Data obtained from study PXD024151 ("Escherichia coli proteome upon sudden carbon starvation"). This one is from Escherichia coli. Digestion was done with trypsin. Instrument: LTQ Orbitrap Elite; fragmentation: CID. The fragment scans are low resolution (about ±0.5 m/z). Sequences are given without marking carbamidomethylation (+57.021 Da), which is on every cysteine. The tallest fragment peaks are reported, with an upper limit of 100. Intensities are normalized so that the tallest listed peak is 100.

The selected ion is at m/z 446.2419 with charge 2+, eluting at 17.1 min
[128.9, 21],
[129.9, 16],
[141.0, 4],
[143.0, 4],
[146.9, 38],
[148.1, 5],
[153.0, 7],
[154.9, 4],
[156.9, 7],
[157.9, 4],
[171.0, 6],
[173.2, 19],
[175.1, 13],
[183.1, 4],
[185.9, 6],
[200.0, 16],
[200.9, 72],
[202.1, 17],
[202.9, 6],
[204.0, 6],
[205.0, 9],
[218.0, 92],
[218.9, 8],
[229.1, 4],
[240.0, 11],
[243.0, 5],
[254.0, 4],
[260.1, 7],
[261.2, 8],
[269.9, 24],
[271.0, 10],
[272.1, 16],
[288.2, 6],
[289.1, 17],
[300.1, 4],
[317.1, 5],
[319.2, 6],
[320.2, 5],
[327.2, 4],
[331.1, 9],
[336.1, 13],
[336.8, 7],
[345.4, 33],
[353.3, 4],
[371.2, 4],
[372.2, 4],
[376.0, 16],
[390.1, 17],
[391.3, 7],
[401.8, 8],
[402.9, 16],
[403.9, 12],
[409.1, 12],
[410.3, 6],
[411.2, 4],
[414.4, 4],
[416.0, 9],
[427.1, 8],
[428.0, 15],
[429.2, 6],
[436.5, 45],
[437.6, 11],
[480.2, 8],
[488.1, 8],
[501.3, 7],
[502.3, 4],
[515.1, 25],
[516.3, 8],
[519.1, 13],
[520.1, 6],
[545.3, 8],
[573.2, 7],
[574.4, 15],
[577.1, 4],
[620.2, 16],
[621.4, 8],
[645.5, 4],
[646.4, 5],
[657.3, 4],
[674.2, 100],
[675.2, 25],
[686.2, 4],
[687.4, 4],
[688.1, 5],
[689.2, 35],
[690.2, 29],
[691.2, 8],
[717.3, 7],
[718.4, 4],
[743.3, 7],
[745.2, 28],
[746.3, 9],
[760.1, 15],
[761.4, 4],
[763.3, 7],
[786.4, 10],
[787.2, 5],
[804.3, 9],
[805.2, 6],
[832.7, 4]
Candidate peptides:
1. REVMGTAK | 75%
Identified fragments:
y1	146.9
y2	218.0
y4	376.0
b5	573.2
b6	674.2
b7	745.2
y2-H2O	200.0
y2-NH3	200.9
a4	488.1
y1-H2O or a1	128.9
b6 isotope	675.2
b7 isotope	746.3